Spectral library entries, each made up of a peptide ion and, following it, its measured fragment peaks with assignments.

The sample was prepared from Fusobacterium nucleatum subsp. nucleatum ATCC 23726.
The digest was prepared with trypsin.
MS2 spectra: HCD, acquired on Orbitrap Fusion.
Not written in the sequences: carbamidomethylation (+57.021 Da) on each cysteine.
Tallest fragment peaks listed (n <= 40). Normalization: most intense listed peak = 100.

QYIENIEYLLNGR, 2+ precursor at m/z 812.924
Peak: 136.076 / 27 imm. Y; Peak: 173.452 / 15
Peak: 175.119 / 19 y1; Peak: 202.086 / 11
Peak: 215.139 / 23 int(IE-CO); Peak: 232.141 / 14 y2
Peak: 243.134 / 40 int(IE); Peak: 244.093 / 14 int(EN)
Peak: 246.124 / 53; Peak: 247.108 / 58
Peak: 264.135 / 90 a2; Peak: 274.119 / 56 b2-H2O
Peak: 275.103 / 12 b2-NH3; Peak: 292.129 / 39 b2
Peak: 300.156 / 28; Peak: 329.157 / 13 y3-NH3
Peak: 346.184 / 24 y3; Peak: 357.177 / 27 int(IEN)
Peak: 360.192 / 16; Peak: 371.229 / 11
Peak: 387.203 / 16 b3-H2O; Peak: 388.187 / 28 b3-NH3
Peak: 405.214 / 21 b3; Peak: 459.268 / 34 y4
Peak: 572.352 / 31 y5; Peak: 630.290 / 10 b5-H2O
Peak: 631.277 / 10 b5-NH3; Peak: 735.416 / 70 y6
Peak: 744.360 / 14 b6-NH3; Peak: 803.916 / 16 p-H2O^2
Peak: 847.444 / 10; Peak: 864.458 / 100 y7
Peak: 977.543 / 39 y8; Peak: 1074.559 / 11 y9-NH3
Peak: 1091.584 / 62 y9; Peak: 1112.531 / 13
Peak: 1202.615 / 12 y10-H2O; Peak: 1203.607 / 16 y10-NH3
Peak: 1220.628 / 82 y10; Peak: 1333.712 / 55 y11
Reliability: confident, 99%